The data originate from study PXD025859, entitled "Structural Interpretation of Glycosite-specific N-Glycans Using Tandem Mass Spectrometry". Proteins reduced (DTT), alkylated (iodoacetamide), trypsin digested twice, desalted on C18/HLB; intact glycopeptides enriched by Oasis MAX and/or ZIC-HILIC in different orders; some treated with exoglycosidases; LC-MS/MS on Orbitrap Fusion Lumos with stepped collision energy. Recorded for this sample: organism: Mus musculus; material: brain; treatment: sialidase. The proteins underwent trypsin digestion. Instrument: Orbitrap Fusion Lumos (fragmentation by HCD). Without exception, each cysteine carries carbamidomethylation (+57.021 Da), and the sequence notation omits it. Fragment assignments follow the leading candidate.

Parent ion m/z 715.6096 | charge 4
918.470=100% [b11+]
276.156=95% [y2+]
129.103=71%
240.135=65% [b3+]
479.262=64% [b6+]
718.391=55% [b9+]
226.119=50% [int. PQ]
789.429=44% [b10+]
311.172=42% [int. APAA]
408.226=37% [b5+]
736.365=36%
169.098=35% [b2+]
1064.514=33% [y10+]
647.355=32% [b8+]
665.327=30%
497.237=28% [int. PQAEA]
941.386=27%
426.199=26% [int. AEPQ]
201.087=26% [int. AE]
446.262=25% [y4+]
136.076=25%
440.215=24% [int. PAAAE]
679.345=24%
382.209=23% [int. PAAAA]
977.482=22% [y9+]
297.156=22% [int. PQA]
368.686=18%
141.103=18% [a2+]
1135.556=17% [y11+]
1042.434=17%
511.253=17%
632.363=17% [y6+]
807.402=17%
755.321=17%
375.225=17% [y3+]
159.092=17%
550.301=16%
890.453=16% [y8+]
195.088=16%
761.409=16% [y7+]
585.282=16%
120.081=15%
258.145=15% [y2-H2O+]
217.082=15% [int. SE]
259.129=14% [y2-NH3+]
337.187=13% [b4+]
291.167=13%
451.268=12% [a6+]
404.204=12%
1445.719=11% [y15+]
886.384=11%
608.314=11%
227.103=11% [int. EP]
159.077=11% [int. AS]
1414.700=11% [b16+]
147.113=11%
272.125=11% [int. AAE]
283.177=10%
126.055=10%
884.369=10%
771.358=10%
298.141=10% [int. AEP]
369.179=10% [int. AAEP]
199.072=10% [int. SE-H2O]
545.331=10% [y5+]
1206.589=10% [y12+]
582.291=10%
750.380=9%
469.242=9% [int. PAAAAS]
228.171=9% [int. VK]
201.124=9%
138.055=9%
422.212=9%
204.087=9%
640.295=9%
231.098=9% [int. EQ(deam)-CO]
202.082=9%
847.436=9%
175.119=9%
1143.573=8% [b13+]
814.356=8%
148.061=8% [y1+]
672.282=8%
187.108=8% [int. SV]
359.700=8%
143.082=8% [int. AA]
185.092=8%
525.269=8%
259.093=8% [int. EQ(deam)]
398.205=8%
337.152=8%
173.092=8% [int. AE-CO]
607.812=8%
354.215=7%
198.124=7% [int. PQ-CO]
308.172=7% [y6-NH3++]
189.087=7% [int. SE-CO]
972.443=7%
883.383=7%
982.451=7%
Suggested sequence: APAPAAPAAAEPQAEAPAAAASSEQ(deam)SVAVKE
How sure: firm
Modified residues: deamidation on Q25; Elemental formula: C122H195N33O46; Precursor mass error: +5.6 ppm; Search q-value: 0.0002; Taxon: Mus musculus; Measured neutral mass: 2858.409 Da; Order not fixed by the main ion series: A1-P2, P7-A8, P12-Q13, A14-A16, P17-A19